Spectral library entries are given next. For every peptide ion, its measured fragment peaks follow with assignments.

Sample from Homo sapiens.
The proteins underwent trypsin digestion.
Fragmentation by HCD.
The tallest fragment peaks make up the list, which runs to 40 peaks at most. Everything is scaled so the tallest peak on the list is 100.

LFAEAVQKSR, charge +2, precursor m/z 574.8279
101.072/13 imm Q
110.072/45
112.088/13 imm R-NH3
120.081/100 imm F
129.103/51
130.087/21
136.076/23
147.113/33
158.093/14 y1-NH3+
173.092/11 internal AE-CO
173.129/12
175.120/68 y1+
191.119/13 internal FA-CO
201.088/18 internal AE
201.124/10
219.114/13 internal FA
233.166/95 a2+
239.116/15
244.166/14
261.160/52 b2+
262.154/13 y2+
272.125/11 internal AEA
288.204/16
330.146/10
332.198/11 b3+
341.220/26
390.248/10 y3+
400.229/16 y7-H2O++
419.198/10
444.751/31 y8++
518.299/46
518.788/20
556.278/10
557.301/12
567.784/13
617.376/28 y5+
688.413/48 y6+
817.455/36 y7+
888.494/88 y8+
1035.568/10 y9+
Estimated confidence: confident

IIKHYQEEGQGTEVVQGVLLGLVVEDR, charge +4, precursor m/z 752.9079
101.071/15 imm Q
102.055/7 imm E
110.072/7 imm H
120.081/34
129.102/22
133.086/20
136.076/28 imm Y
143.118/6 internal LG-CO
147.113/8
159.091/10
171.113/6 internal LG
171.149/6
175.119/44 y1+
177.112/7
185.165/7
186.087/17 internal GQ
199.181/21 a2+
214.118/9
227.176/11 b2+
228.135/12 internal VQ
270.180/9 internal GVL
284.196/8 internal LLG
285.156/15 internal VQG
290.145/19 y2+
357.250/7
419.188/16 y3+
518.256/36 y4+
617.326/35 y5+
730.406/20 y6+
757.366/21 b13++
787.430/100 y7+
806.902/22 b14++
856.429/11 b15++
856.936/14 b15++ isotope
900.514/37 y8+
948.979/20 b17++
998.507/9 b18++
1013.595/24 y9+
1169.676/9 y11+
1181.661/13
Estimated confidence: confident

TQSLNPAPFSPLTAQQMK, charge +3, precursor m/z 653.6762
119.082/15
120.081/42 imm F
129.103/22 y1-H2O+
130.087/13 y1-NH3+
136.076/20
147.113/18 y1+
175.120/22
183.150/37 internal PL-CO
201.124/14 internal SL
211.144/21 internal PL
212.104/19 b2-H2O+
215.139/13 internal LT
217.134/56 internal PF-CO
226.119/16
230.114/38 b2+
245.129/48 internal PF
314.151/17 internal PFS-H2O
317.147/13 b3+
321.167/22
332.161/51 internal PFS
356.685/13
412.222/15 b4-H2O+
458.753/24 y8++
526.266/22 b5-H2O+
527.255/20
534.270/13 y4+
544.274/100 b5+
553.348/23
605.311/22 y5+
615.375/13
624.327/17 y11++
695.344/23 b7-NH3+
706.358/53 y6+
712.365/31 b7+
819.442/25 y7+
835.452/18
916.496/71 y8+
918.492/13
1003.528/31 y9+
1247.650/35 y11+
Estimated confidence: confident